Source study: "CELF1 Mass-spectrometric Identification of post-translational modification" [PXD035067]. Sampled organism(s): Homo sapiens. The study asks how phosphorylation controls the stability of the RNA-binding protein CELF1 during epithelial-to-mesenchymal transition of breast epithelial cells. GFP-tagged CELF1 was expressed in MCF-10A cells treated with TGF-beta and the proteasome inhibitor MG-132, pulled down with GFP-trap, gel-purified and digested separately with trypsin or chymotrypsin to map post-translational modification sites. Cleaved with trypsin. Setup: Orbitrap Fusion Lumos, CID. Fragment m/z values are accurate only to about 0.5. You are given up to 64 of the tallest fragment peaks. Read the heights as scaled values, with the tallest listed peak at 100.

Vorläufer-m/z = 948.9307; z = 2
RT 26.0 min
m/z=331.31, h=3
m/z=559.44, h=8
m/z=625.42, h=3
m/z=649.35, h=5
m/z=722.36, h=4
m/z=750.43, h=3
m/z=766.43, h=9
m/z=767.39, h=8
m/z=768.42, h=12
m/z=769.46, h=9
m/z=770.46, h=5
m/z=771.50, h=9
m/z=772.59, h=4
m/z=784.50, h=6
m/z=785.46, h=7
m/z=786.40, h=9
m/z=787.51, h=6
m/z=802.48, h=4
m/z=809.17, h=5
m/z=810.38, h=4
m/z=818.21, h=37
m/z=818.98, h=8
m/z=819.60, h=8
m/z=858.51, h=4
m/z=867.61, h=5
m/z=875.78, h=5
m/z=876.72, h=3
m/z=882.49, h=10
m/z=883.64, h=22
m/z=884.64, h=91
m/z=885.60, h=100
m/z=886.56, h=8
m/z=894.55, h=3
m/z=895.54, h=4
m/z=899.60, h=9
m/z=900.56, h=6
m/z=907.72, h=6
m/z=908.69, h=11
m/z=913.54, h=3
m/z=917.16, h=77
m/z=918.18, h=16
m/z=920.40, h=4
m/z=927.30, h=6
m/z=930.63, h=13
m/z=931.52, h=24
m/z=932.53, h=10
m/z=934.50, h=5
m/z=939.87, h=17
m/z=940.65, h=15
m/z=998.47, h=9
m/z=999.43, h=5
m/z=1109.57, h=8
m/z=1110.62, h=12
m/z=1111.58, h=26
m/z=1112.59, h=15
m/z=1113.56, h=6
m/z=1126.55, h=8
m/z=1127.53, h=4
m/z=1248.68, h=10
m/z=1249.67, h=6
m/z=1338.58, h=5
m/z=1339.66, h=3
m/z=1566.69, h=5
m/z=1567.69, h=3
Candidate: M[+15.9949]N[+0.9840]GTLDHPDQPDLDAIK
ID confidence: 90%
Mods: oxidation on M1 and deamidation on N2
Chemical formula: C79H125N21O31S
Monoisotopic mass: 1895.8571 Da
Error: -5.4 ppm
Bond coverage: 7 of 16
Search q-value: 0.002
Protein's organism: Homo sapiens
Marked peaks:
y3 331.31
y5 559.44
y7 771.50
y8 899.60
y10 1111.58
y11 1248.68
y15^2 818.21
b6 649.35
b7 786.40
b9 998.47
b10 1126.55
b12 1338.58
b14 1566.69
y8-NH3 882.49
b7-H2O 768.42
b10-NH3 1109.57
p-H2O^2 939.87
y7 isotope 772.59
b7 isotope 787.51
y8 isotope 900.56
b9 isotope 999.43
y10 isotope 1112.59
b10 isotope 1127.53
y11 isotope 1249.67
b12 isotope 1339.66
b14 isotope 1567.69